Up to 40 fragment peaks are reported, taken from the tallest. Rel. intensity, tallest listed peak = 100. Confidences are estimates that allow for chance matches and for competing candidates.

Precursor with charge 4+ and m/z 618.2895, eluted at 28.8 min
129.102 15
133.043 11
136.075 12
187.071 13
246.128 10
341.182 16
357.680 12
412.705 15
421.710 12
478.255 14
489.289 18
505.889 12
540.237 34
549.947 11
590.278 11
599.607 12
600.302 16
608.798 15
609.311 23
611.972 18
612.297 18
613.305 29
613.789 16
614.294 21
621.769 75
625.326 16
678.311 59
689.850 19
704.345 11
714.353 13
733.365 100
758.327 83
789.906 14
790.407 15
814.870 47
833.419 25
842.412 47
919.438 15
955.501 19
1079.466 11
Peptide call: ARQQETQLC[+57.0215]LYC[+57.0215]SQSGHFTR
P(correct): 90%
Molecular formula: C102H160N34O34S2
Calculated mass: 2469.1278 Da
Mass error: +0.5 ppm
Share of listed intensity explained: 58%
Bond coverage: 9 of 19
Neutral mass: 2469.129 Da
Residues the ladder does not order: A1-E5, S13-Q14, S15-R20
Labelled peaks: 133.043 [immonium C(cam)], 136.075 [immonium Y], 357.680 [b6++], 412.705 [b7-H2O++], 421.710 [b7++], 478.255 [b8++], 505.889 [y12+++], 540.237 [y9++], 613.305 [b5], 613.789 [precursor-H2O++++], 621.769 [y10++], 678.311 [y11++], 704.345 [y6], 714.353 [b6], 758.327 [y12++], 814.870 [y13++], 842.412 [b7], 919.438 [y8], 955.501 [b8], 1079.466 [y9]

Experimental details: Experimental condition: run type: standard. Note that fragmentation was by HCD. Sample: chemically synthesised peptides.